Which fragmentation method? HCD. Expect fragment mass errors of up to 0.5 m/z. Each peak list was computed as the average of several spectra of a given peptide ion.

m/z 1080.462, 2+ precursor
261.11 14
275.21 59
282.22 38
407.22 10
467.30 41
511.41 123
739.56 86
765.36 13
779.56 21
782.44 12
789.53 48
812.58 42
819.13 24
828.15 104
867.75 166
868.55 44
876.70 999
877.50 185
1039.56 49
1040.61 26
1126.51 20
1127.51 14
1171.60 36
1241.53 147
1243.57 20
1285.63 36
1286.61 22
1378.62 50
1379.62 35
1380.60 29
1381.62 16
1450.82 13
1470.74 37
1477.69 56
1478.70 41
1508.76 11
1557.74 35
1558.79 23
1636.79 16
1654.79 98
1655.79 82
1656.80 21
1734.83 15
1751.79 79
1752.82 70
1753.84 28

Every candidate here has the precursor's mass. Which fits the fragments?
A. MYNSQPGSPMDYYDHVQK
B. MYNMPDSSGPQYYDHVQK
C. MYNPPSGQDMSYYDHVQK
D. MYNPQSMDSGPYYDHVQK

C (MYNPPSGQDMSYYDHVQK).

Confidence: 0.99
Ions assigned: 275.21 = y2, 511.41 = y4, 779.56 = y13^2, 789.53 = y6, 819.13 = y14-H2O^2, 828.15 = y14^2, 867.75 = y15-H2O^2, 876.70 = y15^2, 1039.56 = y8, 1040.61 = y8 13C, 1285.63 = y10, 1286.61 = y10 13C, 1470.74 = y12, 1557.74 = y13, 1558.79 = y13 13C, 1636.79 = y14-H2O, 1654.79 = y14, 1655.79 = y14 13C, 1734.83 = y15-NH3, 1751.79 = y15, 1752.82 = y15 13C